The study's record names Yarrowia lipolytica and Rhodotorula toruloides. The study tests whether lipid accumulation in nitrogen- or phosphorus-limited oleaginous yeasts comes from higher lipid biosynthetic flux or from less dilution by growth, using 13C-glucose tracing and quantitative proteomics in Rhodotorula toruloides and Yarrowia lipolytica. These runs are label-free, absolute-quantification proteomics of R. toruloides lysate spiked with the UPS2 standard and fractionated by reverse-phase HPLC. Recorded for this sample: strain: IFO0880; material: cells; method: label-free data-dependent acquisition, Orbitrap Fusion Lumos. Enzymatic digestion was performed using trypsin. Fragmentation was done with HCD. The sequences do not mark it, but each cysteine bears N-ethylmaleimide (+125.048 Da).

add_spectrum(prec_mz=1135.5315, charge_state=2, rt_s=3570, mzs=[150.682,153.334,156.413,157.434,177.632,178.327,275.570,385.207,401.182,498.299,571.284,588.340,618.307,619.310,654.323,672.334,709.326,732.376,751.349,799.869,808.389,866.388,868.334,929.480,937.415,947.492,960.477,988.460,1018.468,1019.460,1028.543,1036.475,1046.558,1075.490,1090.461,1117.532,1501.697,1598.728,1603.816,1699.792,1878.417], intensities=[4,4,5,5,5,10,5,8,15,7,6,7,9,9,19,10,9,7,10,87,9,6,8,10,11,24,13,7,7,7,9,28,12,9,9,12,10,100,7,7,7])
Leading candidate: VWDVATPPAEEDGGDASGGLAGAK
Estimated probability: 90%
Precursor error: -0.6 ppm
Explained intensity: 52%
Bond coverage: 6 of 23
Order not fixed by the main ion series: V1-D3, V4-A5, P8-E11, G13-K24
Peaks accounted for:
1598.728: y18
799.869: y18^2
654.323: b6-H2O
401.182: b3
960.477: y12
1501.697: y17
751.349: y17^2
672.334: b6
1075.490: y13
1699.792: y19
571.284: b5